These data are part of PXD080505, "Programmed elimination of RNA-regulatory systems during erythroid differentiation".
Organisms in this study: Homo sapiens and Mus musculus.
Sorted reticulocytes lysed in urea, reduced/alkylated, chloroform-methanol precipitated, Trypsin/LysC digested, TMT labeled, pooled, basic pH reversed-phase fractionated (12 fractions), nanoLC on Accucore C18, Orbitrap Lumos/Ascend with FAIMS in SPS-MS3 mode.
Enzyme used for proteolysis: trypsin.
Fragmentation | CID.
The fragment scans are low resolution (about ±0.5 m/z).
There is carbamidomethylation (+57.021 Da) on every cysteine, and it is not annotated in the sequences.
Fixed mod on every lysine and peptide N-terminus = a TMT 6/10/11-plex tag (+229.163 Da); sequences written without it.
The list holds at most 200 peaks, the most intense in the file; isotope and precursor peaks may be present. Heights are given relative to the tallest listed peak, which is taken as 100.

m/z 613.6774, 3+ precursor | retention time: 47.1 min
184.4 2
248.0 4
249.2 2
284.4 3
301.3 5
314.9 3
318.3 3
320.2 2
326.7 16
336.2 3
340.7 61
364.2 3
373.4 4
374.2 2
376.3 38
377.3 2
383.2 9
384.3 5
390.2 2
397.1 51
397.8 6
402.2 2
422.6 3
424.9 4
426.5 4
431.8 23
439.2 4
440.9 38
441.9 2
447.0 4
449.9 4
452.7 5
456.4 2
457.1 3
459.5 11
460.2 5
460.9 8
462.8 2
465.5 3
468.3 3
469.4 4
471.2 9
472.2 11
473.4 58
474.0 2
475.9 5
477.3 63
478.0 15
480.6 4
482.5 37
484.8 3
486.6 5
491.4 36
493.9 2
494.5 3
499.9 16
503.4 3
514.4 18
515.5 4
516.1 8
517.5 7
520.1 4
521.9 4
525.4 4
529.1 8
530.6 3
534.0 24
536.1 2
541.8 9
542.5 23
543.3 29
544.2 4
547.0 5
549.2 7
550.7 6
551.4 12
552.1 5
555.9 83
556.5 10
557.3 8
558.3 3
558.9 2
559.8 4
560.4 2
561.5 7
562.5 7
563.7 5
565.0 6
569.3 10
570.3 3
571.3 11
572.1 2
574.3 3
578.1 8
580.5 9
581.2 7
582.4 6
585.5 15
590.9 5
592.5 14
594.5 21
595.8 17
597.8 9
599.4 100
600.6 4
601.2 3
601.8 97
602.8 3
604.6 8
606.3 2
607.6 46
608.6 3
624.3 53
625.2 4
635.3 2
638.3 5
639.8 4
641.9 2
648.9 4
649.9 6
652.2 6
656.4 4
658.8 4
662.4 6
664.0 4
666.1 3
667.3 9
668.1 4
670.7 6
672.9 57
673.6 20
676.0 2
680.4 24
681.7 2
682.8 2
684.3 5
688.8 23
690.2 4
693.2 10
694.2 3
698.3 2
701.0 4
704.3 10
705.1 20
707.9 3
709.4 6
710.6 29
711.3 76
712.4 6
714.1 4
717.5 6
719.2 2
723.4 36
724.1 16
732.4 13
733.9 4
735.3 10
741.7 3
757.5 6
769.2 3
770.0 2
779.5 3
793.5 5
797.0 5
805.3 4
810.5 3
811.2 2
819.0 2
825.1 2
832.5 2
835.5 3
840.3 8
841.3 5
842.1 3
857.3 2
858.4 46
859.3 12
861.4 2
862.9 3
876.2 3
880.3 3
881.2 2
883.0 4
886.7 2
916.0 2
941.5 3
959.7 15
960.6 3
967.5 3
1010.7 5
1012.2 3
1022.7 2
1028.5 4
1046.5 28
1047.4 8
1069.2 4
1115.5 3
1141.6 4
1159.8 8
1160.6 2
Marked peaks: y1 = 376.3 | y2 = 477.3 | y3 = 624.3 | y4 = 711.3 | y5 = 858.4 | y7 = 1046.5 | y8²⁺ = 580.5 | b3 = 472.2 | b4 = 543.3 | b5 = 680.4 | b5²⁺ = 340.7 | b6 = 793.5 | b6²⁺ = 397.1 | b7²⁺ = 440.9 | b8²⁺ = 491.4 | y6-H2O²⁺ = 471.2 | y8-H2O²⁺ = 571.3 | b7-H2O²⁺ = 431.8 | b8-H2O²⁺ = 482.5 | b9-H2O²⁺ = 555.9 | b10-H2O²⁺ = 599.4 | b11-H2O²⁺ = 672.9 | b12-H2O²⁺ = 723.4 | b12²⁺ or y11-H2O²⁺ = 732.4 | y1 isotope = 377.3 | b4 isotope = 544.2 | y3 isotope = 625.2 | y4 isotope = 712.4 | y5 isotope = 859.3 | y7 isotope = 1047.4
Hits: {"GANAHLSTFSFTK": "99%"}
Chemical formula: C78[13C]8H133N19[15N]2O23
Matched intensity: 46%
Bond coverage: 10 of 12
Observed mass: 1838.010 Da
Order not shown by the fragments: G1-N3